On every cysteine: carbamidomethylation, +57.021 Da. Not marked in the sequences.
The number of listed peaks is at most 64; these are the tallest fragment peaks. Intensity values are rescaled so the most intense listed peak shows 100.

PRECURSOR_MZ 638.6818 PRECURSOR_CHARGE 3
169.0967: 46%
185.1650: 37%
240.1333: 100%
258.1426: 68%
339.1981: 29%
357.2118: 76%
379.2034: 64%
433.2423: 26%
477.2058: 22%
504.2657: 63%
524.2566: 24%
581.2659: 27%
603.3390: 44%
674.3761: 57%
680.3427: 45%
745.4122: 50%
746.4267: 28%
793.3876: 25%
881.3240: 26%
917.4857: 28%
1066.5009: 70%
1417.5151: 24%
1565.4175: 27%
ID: VSAVVGPATSGATAAAVANATK
Match confidence: 90%
Modifications: none | Molecular formula: C81H140N24O29 | Calculated mass: 1913.0218 Da | Mass error: +0.9 ppm | Share of listed intensity explained: 52% | Backbone bonds with an ion: 7 of 21 | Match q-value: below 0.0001 | From protein: Branched-chain amino acid ABC transporter, amino acid-binding protein (livJ, A0A0H2ZLW7) | Location: 109-130 | Precursor neutral mass: 1913.024 Da | Residues the ladder does not order: V1-A3, V5-A12, T13-A14, V17-A18, N19-K22
Peak assignments:
169.0967: b2-H2O+
240.1333: b3-H2O+
258.1426: b3+
339.1981: b4-H2O+
357.2118: b4+
433.2423: y4+
603.3390: y6+
674.3761: y7+
745.4122: y8+
917.4857: y10+

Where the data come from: Species in the dataset: Streptococcus pneumoniae TIGR4 and Streptococcus pneumoniae D39. Experimental condition: strain: TIGR4; genotype: wild type; material: cell lysate; extract: size-exclusion fractions 4-5, >10 kDa, SDS-PAGE band. The proteins were cleaved with trypsin. Spectra were acquired on Q Exactive HF.